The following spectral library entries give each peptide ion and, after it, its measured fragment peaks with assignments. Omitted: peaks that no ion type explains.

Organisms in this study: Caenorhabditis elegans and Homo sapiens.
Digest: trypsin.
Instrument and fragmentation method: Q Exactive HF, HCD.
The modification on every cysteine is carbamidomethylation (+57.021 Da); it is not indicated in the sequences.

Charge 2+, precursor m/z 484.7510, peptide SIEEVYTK
- 72.081;84 Imm-V
- 84.045;30 Imm-E-H2O
- 84.081;50 Imm-K-NH3
- 86.097;310 Imm-L/I
- 102.056;48 Imm-E
- 129.102;97 y1-H2O
- 130.086;63 y1-NH3
- 136.076;112 Imm-Y
- 147.113;122 y1
- 173.129;1000 a2
- 201.124;122 b2
- 230.150;26 y2-H2O
- 241.082;22 int. EE-H2O
- 248.161;129 y2
- 259.092;99 int. EE
- 265.118;25 int. YT
- 312.157;22 b3-H2O
- 340.151;43 int. EEV-H2O
- 358.160;89 int. EEV
- 411.224;122 y3
- 510.294;54 y4
- 639.329;32 y5
- 750.369;40 y6-H2O
- 768.380;119 y6
Assignment confidence: high

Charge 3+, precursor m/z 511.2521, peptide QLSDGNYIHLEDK
- 110.072;738 Imm-H
- 129.103;409 y1-H2O
- 130.086;402 y1-NH3
- 136.076;1000 Imm-Y
- 147.113;544 y1
- 187.088;165 y3-H2O^2
- 214.155;345 a2
- 262.140;411 y2
- 321.167;161 y5^2
- 391.180;167 y3
- 504.269;240 y4
- 597.263;205 b6-H2O
- 641.328;452 y5
- 754.410;190 y6
Assignment confidence: high